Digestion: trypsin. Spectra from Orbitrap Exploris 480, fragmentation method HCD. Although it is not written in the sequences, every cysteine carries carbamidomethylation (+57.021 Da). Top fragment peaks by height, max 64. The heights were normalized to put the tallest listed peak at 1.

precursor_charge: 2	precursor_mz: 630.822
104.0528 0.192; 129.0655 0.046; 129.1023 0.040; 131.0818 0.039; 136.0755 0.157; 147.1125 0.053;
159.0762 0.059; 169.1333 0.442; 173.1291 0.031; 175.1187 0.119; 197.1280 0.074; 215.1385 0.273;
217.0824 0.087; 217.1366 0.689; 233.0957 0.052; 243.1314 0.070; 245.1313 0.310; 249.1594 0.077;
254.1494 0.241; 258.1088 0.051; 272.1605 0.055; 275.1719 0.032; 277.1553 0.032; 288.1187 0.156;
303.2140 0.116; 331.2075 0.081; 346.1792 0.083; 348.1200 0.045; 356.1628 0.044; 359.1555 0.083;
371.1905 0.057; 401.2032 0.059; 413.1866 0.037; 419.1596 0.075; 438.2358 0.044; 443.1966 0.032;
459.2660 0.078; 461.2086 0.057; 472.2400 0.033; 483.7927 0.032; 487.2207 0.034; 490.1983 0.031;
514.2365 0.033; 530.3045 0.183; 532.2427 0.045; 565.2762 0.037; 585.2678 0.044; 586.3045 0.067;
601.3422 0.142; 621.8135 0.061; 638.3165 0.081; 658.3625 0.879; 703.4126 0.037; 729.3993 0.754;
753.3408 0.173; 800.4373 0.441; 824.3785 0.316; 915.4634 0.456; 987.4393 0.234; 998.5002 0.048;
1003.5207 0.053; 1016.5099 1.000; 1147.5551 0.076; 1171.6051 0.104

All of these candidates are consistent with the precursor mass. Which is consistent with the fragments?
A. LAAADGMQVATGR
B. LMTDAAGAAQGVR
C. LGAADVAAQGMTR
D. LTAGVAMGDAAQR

Pick B, LMTDAAGAAQGVR. Count of matched b and y ions: 2 for A, 15 for B, 2 for C and 3 for D.

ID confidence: 99%
What each peak is: imm M (104.0528), AG internal (129.0655), y(1) (175.1187), TD internal (217.0824), a(2) (217.1366), MT internal (233.0957), b(2) (245.1313), DAA internal (258.1088), TDA internal (288.1187), y(3) (331.2075), b(3) (346.1792), MTD internal (348.1200), TDAA internal (359.1555), MTDA internal (419.1596), b(4)-H2O (443.1966), y(4) (459.2660), b(4) (461.2086), b(5)-H2O (514.2365), y(5) (530.3045), b(5) (532.2427), y(12)-H2O++ (565.2762), b(6)-H2O (585.2678), y(6) (601.3422), precursor-H2O++ (621.8135), y(7) (658.3625), y(8) (729.3993), y(9) (800.4373), y(10) (915.4634), y(11)-H2O (998.5002), y(11) (1016.5099), y(12) (1147.5551)